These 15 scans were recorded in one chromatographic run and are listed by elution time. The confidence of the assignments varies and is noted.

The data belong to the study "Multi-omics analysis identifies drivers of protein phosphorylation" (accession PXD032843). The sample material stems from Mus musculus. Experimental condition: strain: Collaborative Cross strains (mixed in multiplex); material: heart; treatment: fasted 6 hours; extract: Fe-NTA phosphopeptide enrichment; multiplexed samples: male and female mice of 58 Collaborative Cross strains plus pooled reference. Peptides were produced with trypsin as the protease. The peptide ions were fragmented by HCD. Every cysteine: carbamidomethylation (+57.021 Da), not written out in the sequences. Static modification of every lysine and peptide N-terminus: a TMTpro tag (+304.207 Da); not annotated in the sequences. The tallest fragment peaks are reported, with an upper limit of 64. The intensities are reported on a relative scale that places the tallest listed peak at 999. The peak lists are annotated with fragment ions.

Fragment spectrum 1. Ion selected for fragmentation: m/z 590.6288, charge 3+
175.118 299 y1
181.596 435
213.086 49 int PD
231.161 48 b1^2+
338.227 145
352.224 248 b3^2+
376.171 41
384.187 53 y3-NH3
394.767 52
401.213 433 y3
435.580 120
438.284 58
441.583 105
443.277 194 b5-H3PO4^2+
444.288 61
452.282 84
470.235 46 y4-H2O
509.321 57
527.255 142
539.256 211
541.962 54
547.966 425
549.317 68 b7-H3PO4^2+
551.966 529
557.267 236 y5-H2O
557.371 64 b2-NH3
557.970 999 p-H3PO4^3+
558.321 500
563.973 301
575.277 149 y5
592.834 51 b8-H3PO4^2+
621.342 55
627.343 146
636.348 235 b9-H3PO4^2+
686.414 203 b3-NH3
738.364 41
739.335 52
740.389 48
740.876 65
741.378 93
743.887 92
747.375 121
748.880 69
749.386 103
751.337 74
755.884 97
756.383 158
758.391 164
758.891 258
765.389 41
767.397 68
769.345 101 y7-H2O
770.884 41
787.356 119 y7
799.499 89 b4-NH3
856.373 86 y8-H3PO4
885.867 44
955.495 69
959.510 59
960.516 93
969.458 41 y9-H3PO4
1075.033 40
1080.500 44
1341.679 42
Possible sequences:
  RLEIS(ph)PDSSPER (0.95)

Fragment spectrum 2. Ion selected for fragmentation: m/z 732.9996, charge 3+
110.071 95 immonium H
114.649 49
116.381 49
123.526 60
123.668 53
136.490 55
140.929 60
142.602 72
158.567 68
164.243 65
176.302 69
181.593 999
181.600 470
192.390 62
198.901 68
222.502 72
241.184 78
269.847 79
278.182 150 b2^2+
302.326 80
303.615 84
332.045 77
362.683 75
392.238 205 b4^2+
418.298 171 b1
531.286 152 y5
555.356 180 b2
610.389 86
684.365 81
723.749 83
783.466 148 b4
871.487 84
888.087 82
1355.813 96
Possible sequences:
  IHIDPESQDCS(ph)PATSR (0.80)
  IHIDPES(ph)QDCSPATSR (0.10)

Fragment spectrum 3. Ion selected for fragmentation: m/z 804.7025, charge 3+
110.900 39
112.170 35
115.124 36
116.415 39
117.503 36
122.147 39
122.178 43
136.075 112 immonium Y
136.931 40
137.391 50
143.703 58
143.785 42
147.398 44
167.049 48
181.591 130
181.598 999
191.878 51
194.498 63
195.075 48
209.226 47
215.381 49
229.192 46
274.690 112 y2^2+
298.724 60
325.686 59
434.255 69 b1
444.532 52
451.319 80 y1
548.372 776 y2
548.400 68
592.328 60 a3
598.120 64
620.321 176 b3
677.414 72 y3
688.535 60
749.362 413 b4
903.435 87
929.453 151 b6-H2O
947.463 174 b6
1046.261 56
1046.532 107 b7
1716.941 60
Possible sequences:
  EGEEPTVYS(ph)DDEEPK (0.70)
  EGEEPTVY(ph)SDDEEPK (0.25)

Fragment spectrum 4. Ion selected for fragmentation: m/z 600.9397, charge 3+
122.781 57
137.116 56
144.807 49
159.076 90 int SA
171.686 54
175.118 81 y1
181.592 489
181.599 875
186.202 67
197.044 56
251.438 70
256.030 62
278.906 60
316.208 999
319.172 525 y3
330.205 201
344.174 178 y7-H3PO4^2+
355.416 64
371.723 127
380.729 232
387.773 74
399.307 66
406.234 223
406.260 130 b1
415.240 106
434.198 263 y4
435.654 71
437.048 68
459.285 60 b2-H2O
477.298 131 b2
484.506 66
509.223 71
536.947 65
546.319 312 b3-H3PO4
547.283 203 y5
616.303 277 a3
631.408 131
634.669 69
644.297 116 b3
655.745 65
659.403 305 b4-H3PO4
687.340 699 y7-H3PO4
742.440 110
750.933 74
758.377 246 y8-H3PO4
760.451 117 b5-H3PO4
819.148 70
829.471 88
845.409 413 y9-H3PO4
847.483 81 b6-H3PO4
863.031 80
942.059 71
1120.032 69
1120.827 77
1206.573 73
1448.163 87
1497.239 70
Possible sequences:
  TAS(ph)LTSAAS(ph)IDGSR (0.99)

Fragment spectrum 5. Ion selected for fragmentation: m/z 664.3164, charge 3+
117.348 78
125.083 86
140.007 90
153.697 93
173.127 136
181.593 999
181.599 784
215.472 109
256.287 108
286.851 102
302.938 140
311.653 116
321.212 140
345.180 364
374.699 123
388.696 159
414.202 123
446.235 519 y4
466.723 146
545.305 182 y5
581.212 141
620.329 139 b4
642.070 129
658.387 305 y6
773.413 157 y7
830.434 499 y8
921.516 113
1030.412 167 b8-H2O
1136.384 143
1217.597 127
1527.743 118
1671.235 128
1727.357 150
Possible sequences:
  SGGNS(ph)SSSLGDIVPSSR (0.80)
  SGGNSS(ph)SSLGDIVPSSR (0.10)

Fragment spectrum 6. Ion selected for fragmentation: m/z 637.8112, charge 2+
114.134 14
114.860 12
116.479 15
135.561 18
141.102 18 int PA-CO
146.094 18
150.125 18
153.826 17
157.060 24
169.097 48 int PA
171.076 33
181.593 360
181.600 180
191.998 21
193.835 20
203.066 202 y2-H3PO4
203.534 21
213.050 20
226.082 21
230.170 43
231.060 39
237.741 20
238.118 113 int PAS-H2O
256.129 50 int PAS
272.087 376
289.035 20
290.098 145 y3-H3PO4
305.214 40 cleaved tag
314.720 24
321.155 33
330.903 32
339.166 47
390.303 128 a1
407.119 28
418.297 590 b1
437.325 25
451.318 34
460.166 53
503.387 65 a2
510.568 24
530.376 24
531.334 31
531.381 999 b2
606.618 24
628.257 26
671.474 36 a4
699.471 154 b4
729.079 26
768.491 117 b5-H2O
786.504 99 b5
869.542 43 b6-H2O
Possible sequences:
  LIPASTSS(ph)D (0.60)
  LIPASTS(ph)SD (0.25)
  LIPAST(ph)SSD (0.10)

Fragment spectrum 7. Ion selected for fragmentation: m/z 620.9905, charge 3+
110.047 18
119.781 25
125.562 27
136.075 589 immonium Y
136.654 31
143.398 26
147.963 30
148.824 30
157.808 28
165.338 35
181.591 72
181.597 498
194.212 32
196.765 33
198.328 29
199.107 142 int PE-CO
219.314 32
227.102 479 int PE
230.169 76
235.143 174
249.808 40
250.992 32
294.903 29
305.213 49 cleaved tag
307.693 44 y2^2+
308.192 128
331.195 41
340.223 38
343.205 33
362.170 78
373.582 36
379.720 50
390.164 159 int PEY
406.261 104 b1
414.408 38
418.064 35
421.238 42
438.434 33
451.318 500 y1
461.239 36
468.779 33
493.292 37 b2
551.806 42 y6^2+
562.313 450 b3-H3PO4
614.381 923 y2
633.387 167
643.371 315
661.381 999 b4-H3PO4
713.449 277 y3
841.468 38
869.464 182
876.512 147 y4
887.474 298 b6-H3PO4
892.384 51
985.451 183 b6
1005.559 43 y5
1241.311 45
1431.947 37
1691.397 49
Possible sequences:
  TSS(ph)VPEYVYK (0.98)

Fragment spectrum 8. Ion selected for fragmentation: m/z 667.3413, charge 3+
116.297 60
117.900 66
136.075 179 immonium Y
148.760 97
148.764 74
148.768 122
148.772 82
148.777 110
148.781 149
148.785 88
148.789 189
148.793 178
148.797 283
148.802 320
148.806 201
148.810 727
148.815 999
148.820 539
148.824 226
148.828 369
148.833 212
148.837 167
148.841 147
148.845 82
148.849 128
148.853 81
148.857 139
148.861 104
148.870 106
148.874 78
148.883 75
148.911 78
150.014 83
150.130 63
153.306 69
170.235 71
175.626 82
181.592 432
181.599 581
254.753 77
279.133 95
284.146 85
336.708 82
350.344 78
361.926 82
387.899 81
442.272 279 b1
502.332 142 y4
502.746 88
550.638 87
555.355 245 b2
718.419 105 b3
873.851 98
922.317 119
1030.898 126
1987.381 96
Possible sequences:
  HLYISS(ph)SNPDLITR (0.35)
  HLYIS(ph)SSNPDLITR (0.25)
  HLYISSS(ph)NPDLITR (0.25)

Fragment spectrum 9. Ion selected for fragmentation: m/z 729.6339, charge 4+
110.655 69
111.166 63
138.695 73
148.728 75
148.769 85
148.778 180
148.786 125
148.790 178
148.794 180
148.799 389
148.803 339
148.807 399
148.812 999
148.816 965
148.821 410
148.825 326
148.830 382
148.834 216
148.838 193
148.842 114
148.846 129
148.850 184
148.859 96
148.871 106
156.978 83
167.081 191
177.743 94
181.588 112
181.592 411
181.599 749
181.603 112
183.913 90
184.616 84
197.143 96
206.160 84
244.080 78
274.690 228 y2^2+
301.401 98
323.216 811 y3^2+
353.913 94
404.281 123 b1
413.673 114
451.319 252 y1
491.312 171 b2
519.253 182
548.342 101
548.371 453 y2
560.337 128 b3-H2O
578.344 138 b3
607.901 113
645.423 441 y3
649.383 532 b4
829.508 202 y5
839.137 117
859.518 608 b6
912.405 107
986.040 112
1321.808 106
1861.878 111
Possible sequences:
  VSSAPIPCPS(ph)PSPAPSAVPSPPK (0.45)
  VSSAPIPCPSPS(ph)PAPSAVPSPPK (0.35)
  VSSAPIPCPSPSPAPS(ph)AVPSPPK (0.10)

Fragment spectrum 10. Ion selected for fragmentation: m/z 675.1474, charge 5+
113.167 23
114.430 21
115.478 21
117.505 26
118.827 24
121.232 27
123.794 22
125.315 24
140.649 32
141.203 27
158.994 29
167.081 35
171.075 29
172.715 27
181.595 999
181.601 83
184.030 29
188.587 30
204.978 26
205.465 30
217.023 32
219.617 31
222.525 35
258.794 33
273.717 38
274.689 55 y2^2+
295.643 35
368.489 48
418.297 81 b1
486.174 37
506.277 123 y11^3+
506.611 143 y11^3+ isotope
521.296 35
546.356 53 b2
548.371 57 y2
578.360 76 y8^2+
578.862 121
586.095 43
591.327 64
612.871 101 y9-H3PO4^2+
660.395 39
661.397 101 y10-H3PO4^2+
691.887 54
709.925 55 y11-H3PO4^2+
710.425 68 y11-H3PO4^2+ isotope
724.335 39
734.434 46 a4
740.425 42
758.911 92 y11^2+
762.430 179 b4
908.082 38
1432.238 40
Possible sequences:
  LQESPS(ph)LSALSETQPPS(ph)PARPSVPK (0.60)
  LQESPSLS(ph)ALSETQPPS(ph)PARPSVPK (0.10)
  LQESPSLSALS(ph)ETQPPS(ph)PARPSVPK (0.10)

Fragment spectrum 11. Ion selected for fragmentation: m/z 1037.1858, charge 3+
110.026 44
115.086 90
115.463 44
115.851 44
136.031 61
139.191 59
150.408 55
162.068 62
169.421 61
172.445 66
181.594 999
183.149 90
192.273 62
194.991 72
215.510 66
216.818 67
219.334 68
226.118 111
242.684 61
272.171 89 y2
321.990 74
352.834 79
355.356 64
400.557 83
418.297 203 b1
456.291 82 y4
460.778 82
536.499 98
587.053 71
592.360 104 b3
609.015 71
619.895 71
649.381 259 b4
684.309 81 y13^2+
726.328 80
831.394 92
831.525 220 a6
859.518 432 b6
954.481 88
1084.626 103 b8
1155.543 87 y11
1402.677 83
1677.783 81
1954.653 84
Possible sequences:
  LSSGPLPQPLGPLT(ph)PDSDTHSGDALPR (0.90)

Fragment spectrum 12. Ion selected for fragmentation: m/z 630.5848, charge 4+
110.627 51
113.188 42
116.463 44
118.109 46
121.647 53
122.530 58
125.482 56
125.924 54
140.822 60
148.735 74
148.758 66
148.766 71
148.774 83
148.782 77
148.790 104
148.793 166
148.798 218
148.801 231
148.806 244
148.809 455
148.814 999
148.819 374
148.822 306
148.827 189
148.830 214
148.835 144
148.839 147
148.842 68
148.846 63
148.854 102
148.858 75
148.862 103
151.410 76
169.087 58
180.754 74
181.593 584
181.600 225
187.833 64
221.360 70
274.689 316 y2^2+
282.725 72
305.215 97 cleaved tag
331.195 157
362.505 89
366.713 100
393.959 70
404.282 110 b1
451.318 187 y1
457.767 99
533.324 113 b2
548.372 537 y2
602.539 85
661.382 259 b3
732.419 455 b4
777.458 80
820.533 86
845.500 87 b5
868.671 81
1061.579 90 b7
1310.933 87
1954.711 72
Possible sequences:
  VEQALSEVASSLQS(ph)SAPK (0.25)
  VEQALSEVASSLQSS(ph)APK (0.20)
  VEQALS(ph)EVASSLQSSAPK (0.20)
  VEQALSEVASS(ph)LQSSAPK (0.10)

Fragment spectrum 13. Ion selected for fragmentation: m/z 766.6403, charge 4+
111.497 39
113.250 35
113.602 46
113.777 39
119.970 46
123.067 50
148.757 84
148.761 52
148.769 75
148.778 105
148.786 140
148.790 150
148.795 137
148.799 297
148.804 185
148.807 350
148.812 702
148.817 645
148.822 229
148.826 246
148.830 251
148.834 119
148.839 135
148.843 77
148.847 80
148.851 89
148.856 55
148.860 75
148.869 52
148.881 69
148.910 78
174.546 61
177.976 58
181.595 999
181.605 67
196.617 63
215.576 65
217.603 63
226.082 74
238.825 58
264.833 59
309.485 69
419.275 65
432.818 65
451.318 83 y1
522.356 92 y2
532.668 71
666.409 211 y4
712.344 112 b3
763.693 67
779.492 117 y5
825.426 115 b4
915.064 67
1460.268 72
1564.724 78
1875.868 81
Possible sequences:
  DYEIENQNPLAS(ph)PTNTLLGSAK (0.75)
  DYEIENQNPLASPTNT(ph)LLGSAK (0.10)
  DYEIENQNPLASPT(ph)NTLLGSAK (0.05)

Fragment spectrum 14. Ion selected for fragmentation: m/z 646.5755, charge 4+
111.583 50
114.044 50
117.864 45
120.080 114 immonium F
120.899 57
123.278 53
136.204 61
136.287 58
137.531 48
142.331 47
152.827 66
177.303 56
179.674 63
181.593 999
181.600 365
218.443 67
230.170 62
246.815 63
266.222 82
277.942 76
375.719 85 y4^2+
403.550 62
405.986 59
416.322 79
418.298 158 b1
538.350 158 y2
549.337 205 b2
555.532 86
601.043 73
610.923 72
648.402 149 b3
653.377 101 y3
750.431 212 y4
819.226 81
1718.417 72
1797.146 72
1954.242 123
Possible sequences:
  IMVGS(ph)TDDPSVFSLPDSK (0.35)
  IMVGSTDDPS(ph)VFSLPDSK (0.25)
  IMVGSTDDPSVFS(ph)LPDSK (0.15)
  IMVGST(ph)DDPSVFSLPDSK (0.15)

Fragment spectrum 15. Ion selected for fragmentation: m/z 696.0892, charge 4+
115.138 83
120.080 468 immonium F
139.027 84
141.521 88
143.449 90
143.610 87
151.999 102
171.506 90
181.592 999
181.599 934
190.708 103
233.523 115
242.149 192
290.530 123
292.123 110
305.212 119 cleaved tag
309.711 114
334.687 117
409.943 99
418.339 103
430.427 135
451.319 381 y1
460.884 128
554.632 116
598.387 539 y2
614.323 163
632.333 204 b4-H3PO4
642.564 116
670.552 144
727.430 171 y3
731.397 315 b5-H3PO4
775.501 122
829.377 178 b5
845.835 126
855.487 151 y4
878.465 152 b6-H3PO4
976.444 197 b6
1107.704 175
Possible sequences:
  GSS(ph)NVFSM(ox)FEQAQIQEFK (0.55)
  GS(ph)SNVFSM(ox)FEQAQIQEFK (0.35)